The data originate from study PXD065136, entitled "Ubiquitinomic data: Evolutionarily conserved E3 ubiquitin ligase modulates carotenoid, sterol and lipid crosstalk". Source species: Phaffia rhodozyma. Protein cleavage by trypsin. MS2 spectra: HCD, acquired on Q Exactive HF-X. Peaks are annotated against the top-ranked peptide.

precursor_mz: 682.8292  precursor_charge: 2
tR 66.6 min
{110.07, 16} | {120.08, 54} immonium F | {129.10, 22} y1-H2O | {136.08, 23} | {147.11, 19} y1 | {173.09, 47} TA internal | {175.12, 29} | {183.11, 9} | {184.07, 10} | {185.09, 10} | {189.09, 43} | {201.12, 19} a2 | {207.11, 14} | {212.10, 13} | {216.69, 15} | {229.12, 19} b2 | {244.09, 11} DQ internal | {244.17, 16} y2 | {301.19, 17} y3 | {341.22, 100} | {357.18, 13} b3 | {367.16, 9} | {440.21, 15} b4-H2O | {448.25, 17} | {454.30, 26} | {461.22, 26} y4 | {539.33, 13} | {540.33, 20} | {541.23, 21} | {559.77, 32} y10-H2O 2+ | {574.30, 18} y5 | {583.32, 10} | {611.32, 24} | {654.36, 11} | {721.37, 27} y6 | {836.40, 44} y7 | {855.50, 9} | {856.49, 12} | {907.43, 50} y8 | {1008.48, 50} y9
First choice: LDQTADFLC[+57.0215]GPK
Conf.: 99%
Next best: n/a
Mods: carbamidomethylation on C9 | Formula: C59H93N15O20S | Calculated monoisotopic mass: 1363.6442 Da | Backbone bonds with an ion: 10 of 11 | Neutral mass: 1363.644 Da